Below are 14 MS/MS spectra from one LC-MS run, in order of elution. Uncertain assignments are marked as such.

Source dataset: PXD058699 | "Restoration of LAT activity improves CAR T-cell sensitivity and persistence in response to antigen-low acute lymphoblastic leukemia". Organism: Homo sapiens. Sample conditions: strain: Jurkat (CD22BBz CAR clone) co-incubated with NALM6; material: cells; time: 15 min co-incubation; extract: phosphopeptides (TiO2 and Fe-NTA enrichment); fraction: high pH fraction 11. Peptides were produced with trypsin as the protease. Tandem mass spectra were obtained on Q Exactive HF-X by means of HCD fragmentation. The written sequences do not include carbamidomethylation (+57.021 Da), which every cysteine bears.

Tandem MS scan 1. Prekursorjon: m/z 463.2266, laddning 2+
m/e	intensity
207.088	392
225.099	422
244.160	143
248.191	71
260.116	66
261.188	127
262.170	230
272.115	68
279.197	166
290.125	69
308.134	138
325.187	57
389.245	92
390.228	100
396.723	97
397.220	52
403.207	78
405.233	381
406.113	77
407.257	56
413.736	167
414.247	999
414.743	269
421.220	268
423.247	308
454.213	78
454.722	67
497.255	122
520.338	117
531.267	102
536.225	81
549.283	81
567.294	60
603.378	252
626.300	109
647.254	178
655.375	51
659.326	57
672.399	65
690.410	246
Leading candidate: HST(+79.97)IQQK(+4.03), good; HS(+79.97)TIQQK(+4.03), speculative
Too few site-determining ions to place the modification firmly.
Molecular formula: C35H57[2H]4N12O15P
Intensity explained: 45%
Bonds covered: 4 of 6
Protein: Arf-GAP with coiled-coil, ANK repeat and PH domain-containing protein 2 (ACAP2, Q15057)
Fragment assignments (top candidate): 207.09 is b2-H2O+ | 225.10 is b2+ | 261.19 is y2-H2O+ | 262.17 is y2-NH3+ | 279.20 is y2+ | 308.13 is b3-H3PO4+ | 389.25 is y3-H2O+ | 390.23 is y3-NH3+ | 406.11 is b3+ | 407.26 is y3+ | 421.22 is b4-H3PO4+ | 520.34 is y4+ | 549.28 is b5-H3PO4+ | 603.38 is y5-H3PO4+ | 647.25 is b5+ | 690.41 is y6-H3PO4+

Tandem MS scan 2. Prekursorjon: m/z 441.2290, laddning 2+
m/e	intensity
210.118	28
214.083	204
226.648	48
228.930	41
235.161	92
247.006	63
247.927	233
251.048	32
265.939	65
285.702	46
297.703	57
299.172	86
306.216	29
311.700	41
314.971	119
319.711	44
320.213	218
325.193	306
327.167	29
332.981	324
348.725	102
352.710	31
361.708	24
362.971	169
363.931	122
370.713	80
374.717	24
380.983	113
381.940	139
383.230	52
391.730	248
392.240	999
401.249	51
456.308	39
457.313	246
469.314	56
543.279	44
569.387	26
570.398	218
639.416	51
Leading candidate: SGS(+79.97)IK(+4.03)GSR(+6.02), tentative
Fragment assignments: 214.08 is b3-H3PO4+ | 285.70 is y5++ | 320.21 is y6-H3PO4++ | 325.19 is y3+ | 327.17 is b4-H3PO4+ | 348.73 is y7-H3PO4++ | 392.24 is precursor-H3PO4++ | 457.31 is y4+ | 570.40 is y5+ | 639.42 is y6-H3PO4+

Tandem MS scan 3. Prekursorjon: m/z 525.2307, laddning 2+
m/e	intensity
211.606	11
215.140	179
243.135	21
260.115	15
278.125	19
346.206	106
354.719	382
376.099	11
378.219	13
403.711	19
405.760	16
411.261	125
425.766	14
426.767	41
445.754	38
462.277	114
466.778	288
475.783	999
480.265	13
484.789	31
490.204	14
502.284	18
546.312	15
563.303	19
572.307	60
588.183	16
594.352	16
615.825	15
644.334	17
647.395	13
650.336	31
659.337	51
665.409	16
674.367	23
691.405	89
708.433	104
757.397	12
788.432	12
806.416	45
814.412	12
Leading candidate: HGT(+79.97)PDPSPR(+6.02), fair
Fragment assignments: 278.13 is b3-H3PO4+ | 376.10 is b3+ | 462.28 is y4+ | 490.20 is b5-H3PO4+ | 588.18 is b5+ | 674.37 is y6+ | 757.40 is y7-H3PO4+ | 814.41 is y8-H3PO4+

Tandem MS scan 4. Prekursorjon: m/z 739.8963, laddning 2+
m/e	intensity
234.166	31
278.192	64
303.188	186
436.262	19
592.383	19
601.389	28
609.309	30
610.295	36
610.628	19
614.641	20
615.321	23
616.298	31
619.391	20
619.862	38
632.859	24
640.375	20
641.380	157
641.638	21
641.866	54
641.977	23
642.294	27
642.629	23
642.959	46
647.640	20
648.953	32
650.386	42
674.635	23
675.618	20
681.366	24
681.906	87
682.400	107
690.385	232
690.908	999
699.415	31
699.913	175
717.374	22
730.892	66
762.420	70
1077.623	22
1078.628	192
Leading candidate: R(+6.02)AS(+79.97)PSK(+4.03)PASAPASR(+6.02), tentative
Fragment assignments: 234.17 is b2+ | 303.19 is b3-H3PO4+ | 436.26 is y4+ | 619.39 is b6-H3PO4+ | 690.91 is precursor-H3PO4++ | 717.37 is b6+ | 730.89 is precursor-H2O++ | 762.42 is y8+ | 1078.63 is y11+

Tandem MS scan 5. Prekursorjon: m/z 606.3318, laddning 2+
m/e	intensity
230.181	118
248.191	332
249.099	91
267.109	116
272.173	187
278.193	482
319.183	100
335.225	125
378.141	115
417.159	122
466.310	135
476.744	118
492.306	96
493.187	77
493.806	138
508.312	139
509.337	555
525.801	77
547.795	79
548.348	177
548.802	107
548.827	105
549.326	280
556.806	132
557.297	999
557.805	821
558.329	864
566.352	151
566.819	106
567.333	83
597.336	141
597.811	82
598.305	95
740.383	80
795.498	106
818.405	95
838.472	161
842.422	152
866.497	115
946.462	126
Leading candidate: SR(+6.02)S(+79.97)PIIHSPK(+4.03), tentative; S(+79.97)R(+6.02)SPIIHSPK(+4.03), speculative
Too few site-determining ions to place the modification firmly.
Fragment assignments (top candidate): 230.18 is y2-H2O+ | 248.19 is y2+ | 319.18 is b3-H3PO4+ | 335.23 is y3+ | 417.16 is b3+ | 597.81 is precursor-NH3++ | 740.38 is b6+ | 795.50 is y7+ | 866.50 is b8-H3PO4+ | 946.46 is b8-H2O+

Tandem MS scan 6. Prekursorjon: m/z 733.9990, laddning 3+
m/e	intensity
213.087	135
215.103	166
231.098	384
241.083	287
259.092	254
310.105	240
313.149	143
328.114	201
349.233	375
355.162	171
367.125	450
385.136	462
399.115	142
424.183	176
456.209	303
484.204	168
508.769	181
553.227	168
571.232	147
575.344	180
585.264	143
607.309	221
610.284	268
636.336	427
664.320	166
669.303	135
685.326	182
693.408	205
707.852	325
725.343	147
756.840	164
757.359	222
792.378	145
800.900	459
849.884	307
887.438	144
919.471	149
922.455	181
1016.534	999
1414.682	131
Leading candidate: EESGVSVSNS(+79.97)QPTNESHSIK(+4.03), good
Molecular formula: C85H135[2H]4N26O40P
Intensity explained: 54%
Bonds covered: 6 of 19
Protein: Equilibrative nucleoside transporter 1 (SLC29A1, Q99808)
Fragment assignments: 231.10 is a2+ | 241.08 is b2-H2O+ | 259.09 is b2+ | 313.15 is int. PTN | 328.11 is b3-H2O+ | 385.14 is b4-H2O+ | 484.20 is b5-H2O+ | 508.77 is y9++ | 571.23 is b6-H2O+ | 575.34 is y5+ | 607.31 is y11-H3PO4++ | 707.85 is y13-H3PO4++ | 756.84 is y13++ | 800.90 is y15-H3PO4++ | 849.88 is y15++ | 919.47 is y8+ | 922.46 is y18-H3PO4++ | 1016.53 is y9+ | 1414.68 is y13-H3PO4+

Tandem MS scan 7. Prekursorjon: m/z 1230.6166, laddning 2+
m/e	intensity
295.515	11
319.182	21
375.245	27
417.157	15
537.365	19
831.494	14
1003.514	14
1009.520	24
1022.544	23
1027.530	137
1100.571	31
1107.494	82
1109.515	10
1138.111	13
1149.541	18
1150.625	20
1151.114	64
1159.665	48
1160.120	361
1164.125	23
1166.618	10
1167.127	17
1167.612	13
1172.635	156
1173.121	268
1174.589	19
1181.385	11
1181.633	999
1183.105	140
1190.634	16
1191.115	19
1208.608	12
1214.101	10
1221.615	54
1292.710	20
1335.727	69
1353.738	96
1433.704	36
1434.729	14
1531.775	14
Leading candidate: SR(+6.02)S(+79.97)PGPPQVDGTPTMSLER(+6.02)PPR(+6.02), tentative; S(+79.97)R(+6.02)SPGPPQVDGTPTMSLER(+6.02)PPR(+6.02), speculative
Too few site-determining ions to place the modification firmly.
Fragment assignments (top candidate): 319.18 is b3-H3PO4+ | 375.25 is y3+ | 417.16 is b3+ | 537.37 is y4+ | 1009.52 is b10-H3PO4+ | 1022.54 is y19++ | 1107.49 is b10+ | 1138.11 is y21-H3PO4++ | 1181.63 is precursor-H3PO4++ | 1221.62 is precursor-H2O++ | 1335.73 is y12-H2O+ | 1353.74 is y12+

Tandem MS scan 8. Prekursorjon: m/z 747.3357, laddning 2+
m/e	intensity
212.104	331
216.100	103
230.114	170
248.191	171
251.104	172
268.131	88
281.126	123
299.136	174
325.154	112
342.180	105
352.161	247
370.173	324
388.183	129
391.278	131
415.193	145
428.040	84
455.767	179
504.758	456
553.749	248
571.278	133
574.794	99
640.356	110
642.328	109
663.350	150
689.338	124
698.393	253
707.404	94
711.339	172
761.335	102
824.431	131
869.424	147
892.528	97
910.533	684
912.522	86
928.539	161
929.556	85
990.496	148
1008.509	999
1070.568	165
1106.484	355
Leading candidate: ASAGTPSLS(+79.97)AGVS(+79.97)PK(+4.03), good; ASAGTPS(+79.97)LSAGVS(+79.97)PK(+4.03), speculative
Too few site-determining ions to place the modification firmly.
Molecular formula: C56H94[2H]4N16O27P2
Intensity explained: 50%
Bonds covered: 6 of 14
Protein: Histone-lysine N-methyltransferase, H3 lysine-79 specific (DOT1L, Q8TEK3)
Fragment assignments (top candidate): 212.10 is b3-H2O+ | 216.10 is int. SAG | 230.11 is b3+ | 248.19 is y2+ | 370.17 is b5-H2O+ | 388.18 is b5+ | 415.19 is y3+ | 504.76 is y10-H3PO4++ | 553.75 is y10++ | 571.28 is y5+ | 642.33 is y6+ | 711.34 is y7-H3PO4+ | 824.43 is y8-H3PO4+ | 1008.51 is y10-H3PO4+ | 1106.48 is y10+

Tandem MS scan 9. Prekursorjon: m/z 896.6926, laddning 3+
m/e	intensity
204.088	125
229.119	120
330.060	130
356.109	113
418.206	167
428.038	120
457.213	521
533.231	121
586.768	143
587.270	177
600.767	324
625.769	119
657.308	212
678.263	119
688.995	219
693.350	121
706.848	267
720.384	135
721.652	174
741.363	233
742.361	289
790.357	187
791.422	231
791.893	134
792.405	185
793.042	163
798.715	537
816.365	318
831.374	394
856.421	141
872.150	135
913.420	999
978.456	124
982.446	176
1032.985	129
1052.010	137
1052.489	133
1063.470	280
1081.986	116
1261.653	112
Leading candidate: LTDPHRAPS(+79.97)DTGS(+79.97)LS(+79.97)PPWDQDR, speculative; LTDPHRAPS(+79.97)DT(+79.97)GSLS(+79.97)PPWDQDR, speculative; LTDPHRAPSDT(+79.97)GS(+79.97)LS(+79.97)PPWDQDR, speculative
Too few site-determining ions to place the modification firmly.
Protein: Melanoma inhibitory activity protein 2 (MIA2, Q96PC5)
Fragment assignments (top candidate): 418.21 is y3+ | 457.21 is y7++ | 533.23 is y4+ | 720.38 is b6+ | 791.42 is b7+ | 816.37 is y6+ | 913.42 is y7+ | 982.45 is y8-H3PO4+

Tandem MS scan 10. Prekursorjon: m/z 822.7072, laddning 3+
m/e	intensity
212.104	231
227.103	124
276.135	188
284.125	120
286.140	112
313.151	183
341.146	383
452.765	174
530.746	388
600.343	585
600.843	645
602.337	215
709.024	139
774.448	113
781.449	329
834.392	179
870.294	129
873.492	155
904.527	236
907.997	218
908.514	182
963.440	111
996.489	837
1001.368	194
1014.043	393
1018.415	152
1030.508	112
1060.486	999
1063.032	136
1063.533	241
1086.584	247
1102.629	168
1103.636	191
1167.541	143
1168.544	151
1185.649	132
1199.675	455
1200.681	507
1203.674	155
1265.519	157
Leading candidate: QWHS(+79.97)QSALFQIPEYSM(+15.99)GQAR(+6.02), speculative; QWHSQS(+79.97)ALFQIPEYSM(+15.99)GQAR(+6.02), speculative
Too few site-determining ions to place the modification firmly.
Fragment assignments (top candidate): 530.75 is y9++ | 834.39 is y7+ | 963.44 is y8+ | 996.49 is y9-CH4SO+ | 1018.42 is b8+ | 1060.49 is y9+

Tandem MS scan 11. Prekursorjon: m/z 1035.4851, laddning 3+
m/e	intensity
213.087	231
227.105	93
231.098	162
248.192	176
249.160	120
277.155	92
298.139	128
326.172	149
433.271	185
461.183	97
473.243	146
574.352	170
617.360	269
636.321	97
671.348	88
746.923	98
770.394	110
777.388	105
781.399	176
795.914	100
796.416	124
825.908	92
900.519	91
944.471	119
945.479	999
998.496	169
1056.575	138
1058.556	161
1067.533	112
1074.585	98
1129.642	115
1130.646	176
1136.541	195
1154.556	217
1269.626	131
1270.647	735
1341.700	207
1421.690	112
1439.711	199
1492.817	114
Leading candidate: LR(+6.02)LS(+79.97)VDEVSSPST(+79.97)PEAPDIPACPSPGQK(+4.03), fair; LR(+6.02)LS(+79.97)VDEVSSPS(+79.97)TPEAPDIPACPSPGQK(+4.03), speculative; LR(+6.02)LS(+79.97)VDEVSS(+79.97)PSTPEAPDIPACPSPGQK(+4.03), speculative; LR(+6.02)LS(+79.97)VDEVS(+79.97)SPSTPEAPDIPACPSPGQK(+4.03), speculative
Too few site-determining ions to place the modification firmly.
Protein: DNA replication factor Cdt1 (CDT1, Q9H211)
Fragment assignments (top candidate): 213.09 is int. PD | 227.11 is int. PE | 298.14 is int. PEA | 326.17 is int. PDI | 433.27 is y4+ | 473.24 is y9++ | 617.36 is y6+ | 671.35 is y13++ | 770.39 is b6+ | 777.39 is y7+ | 825.91 is y16-H3PO4++ | 900.52 is b8-H3PO4+ | 945.48 is y9+ | 998.50 is b8+ | 1058.56 is y10+ | 1067.53 is b9-H2O+ | 1074.59 is b10-H3PO4+ | 1154.56 is b10-H2O+ | 1269.63 is b11+ | 1270.65 is y12+ | 1341.70 is y13+ | 1439.71 is b13-H3PO4+

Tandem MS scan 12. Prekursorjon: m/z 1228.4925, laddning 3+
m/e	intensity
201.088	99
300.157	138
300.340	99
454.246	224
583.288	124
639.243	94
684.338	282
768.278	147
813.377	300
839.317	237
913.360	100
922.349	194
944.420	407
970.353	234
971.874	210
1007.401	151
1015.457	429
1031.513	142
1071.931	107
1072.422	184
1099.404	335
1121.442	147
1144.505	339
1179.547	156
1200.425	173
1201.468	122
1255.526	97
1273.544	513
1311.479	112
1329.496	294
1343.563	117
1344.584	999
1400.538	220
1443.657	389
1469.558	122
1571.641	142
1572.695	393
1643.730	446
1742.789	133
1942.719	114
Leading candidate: AEDGHEEAMETEASTS(+79.97)GEVAEVAEEAMETESSEK(+4.03), tentative; AEDGHEEAMETEAS(+79.97)TSGEVAEVAEEAMETESSEK(+4.03), speculative; AEDGHEEAMETEAST(+79.97)SGEVAEVAEEAMETESSEK(+4.03), speculative
Too few site-determining ions to place the modification firmly.
Protein: E3 ubiquitin-protein ligase RNF213 (RNF213, Q63HN8)
Fragment assignments (top candidate): 201.09 is b2+ | 300.16 is int. EVA | 454.25 is y4+ | 583.29 is y5+ | 639.24 is b6+ | 684.34 is y6+ | 768.28 is b7+ | 813.38 is y7+ | 839.32 is b8+ | 922.35 is b18-H3PO4++ | 944.42 is y8+ | 970.35 is b9+ | 1007.40 is b20-H3PO4++ | 1015.46 is y9+ | 1071.93 is b21-H3PO4++ | 1099.40 is b10+ | 1144.51 is y10+ | 1255.53 is y11-H2O+ | 1273.54 is y11+ | 1311.48 is b12-H2O+ | 1329.50 is b12+ | 1344.58 is y12+ | 1400.54 is b13+ | 1443.66 is y13+ | 1469.56 is b14-H2O+ | 1572.70 is y14+ | 1643.73 is y15+ | 1742.79 is y16+

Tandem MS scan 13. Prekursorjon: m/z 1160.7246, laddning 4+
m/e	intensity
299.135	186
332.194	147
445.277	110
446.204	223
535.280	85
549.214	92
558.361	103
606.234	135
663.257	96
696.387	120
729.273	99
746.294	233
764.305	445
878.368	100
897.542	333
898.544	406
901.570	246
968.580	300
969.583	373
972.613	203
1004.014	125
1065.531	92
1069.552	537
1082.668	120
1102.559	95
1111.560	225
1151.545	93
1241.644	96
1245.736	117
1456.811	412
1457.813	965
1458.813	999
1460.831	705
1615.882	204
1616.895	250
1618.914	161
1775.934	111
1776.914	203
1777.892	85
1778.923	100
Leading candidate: DDPPTHSQPDS(+79.97)DDEAEEIQWS(+79.97)DDENTATLTAPEFPEFATK(+4.03), speculative; DDPPTHSQPDS(+79.97)DDEAEEIQWSDDENTAT(+79.97)LTAPEFPEFATK(+4.03), speculative; DDPPTHSQPDSDDEAEEIQWS(+79.97)DDENTAT(+79.97)LTAPEFPEFATK(+4.03), speculative; DDPPTHSQPDS(+79.97)DDEAEEIQWSDDENT(+79.97)ATLTAPEFPEFATK(+4.03), speculative
Too few site-determining ions to place the modification firmly.
Fragment assignments (top candidate): 535.28 is y9++ | 696.39 is y6+ | 878.37 is b8+ | 1069.55 is y9+ | 1241.64 is y11+

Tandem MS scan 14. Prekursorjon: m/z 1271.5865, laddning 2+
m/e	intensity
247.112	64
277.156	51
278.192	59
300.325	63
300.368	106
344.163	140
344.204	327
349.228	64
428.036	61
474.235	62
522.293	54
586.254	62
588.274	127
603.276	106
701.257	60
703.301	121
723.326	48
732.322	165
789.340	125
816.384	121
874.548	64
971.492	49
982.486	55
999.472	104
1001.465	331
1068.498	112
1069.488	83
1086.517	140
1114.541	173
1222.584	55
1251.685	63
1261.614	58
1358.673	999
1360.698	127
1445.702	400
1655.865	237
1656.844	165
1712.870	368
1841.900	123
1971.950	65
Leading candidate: YIS(+79.97)QEEGPLSPFLGQLDEDYR(+6.02), firm
Molecular formula: C104[13C]6H163N26O41P
Intensity explained: 70%
Bonds covered: 12 of 20
Protein: Zinc finger protein 318 (ZNF318, Q5VUA4)
Fragment assignments: 277.16 is b2+ | 344.20 is y2+ | 474.24 is b4-H3PO4+ | 588.27 is y4+ | 603.28 is b5-H3PO4+ | 701.26 is b5+ | 703.30 is y5+ | 732.32 is b6-H3PO4+ | 789.34 is b7-H3PO4+ | 816.38 is y6+ | 999.47 is b9-H3PO4+ | 1001.47 is y8+ | 1086.52 is b10-H3PO4+ | 1114.54 is y9+ | 1222.58 is precursor-H3PO4++ | 1261.61 is y10+ | 1358.67 is y11+ | 1445.70 is y12+ | 1712.87 is y15+ | 1841.90 is y16+